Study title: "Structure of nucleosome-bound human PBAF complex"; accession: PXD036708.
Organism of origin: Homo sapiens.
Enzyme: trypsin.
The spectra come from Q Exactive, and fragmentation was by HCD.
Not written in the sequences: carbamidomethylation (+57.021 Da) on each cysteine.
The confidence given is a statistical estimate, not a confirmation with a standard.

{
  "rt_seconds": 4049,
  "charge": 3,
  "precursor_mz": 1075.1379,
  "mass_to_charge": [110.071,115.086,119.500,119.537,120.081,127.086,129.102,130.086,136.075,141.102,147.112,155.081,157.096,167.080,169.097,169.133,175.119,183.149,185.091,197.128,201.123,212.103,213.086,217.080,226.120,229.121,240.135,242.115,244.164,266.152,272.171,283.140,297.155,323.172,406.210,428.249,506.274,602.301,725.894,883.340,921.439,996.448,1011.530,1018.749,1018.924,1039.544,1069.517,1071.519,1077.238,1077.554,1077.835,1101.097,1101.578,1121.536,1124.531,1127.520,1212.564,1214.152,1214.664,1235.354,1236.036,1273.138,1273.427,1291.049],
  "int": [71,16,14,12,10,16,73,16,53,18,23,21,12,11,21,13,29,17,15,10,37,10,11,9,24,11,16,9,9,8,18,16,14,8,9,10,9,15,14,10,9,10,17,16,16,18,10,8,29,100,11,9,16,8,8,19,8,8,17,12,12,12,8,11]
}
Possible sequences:
1) DLTDEEKQEYLNEYEAEKIEYN(-17.03)ESMK | very weak
Precursor neutral mass: 3222.392 Da
Interpreted peaks: 147.112 (y1); 883.340 (y7); 996.448 (y8); 1124.531 (y9); 229.121 (b2); 129.102 (y1-H2O); 130.086 (y1-NH3); 201.123 (a2); 136.075 (immonium Y)